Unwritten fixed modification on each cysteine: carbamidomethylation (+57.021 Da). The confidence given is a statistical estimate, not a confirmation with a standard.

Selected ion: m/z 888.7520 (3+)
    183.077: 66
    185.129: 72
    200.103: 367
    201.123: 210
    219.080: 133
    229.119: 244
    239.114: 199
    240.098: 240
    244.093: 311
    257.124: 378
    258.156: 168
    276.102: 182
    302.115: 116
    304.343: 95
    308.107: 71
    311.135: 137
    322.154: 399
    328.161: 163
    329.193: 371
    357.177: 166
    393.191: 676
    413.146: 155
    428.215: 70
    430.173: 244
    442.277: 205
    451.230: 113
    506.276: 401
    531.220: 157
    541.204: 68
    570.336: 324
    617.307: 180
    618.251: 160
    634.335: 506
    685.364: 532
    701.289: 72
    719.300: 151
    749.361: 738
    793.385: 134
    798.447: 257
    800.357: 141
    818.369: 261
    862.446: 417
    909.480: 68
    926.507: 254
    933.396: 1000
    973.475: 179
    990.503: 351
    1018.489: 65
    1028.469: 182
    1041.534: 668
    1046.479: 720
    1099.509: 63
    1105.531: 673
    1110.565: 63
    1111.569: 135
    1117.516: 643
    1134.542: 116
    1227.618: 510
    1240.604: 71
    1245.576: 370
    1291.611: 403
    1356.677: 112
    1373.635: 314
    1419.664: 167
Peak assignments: 933.396 -> b8, 749.361 -> y6, 1046.479 -> b9, 393.191 -> y3, 1105.531 -> y9, 1041.534 -> y9-64, 1117.516 -> b10, 685.364 -> y6-64, 1227.618 -> y10-64, 634.335 -> y5, 862.446 -> y7, 1291.611 -> y10, 506.276 -> y4, 322.154 -> y2, 257.124 -> internal-QQ, 329.193 -> y3-64, 1245.576 -> b11, 200.103 -> internal-AQ, 990.503 -> y8, 570.336 -> y5-64, 1373.635 -> b12, 244.093 -> internal-DQ, 818.369 -> b7, 798.447 -> y7-64, 926.507 -> y8-64, 430.173 -> internal-QWD, 229.119 -> internal-DL, 201.123 -> internal-TV, 442.277 -> y4-64, 1028.469 -> b9-18, 617.307 -> y5-17, 973.475 -> y16(2+), 258.156 -> y2-64, 1419.664 -> y11, 357.177 -> internal-DQL, 328.161 -> internal-AQQ, 618.251 -> b5, 531.220 -> b4, 719.300 -> b6, 800.357 -> b7-18, 219.080 -> internal-AM(ox), 302.115 -> internal-WD, 185.129 -> internal-LA, 701.289 -> b6-18, 428.215 -> internal-DLAQ, 1018.489 -> a9, 1099.509 -> b10-18
Sequence: YTEHSTVDLAQQWDQLDQLAM(ox)R (confidence 99%)
Modified residues: oxidation on M21
Theoretical neutral mass: 2663.2286 Da
Mass error: +2.1 ppm
Bond coverage: 17 of 21
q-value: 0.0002
Stretches of unproven order: Y1-H4, M21-R22

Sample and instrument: Proteolytic enzyme: trypsin. The spectra were recorded on Q Exactive.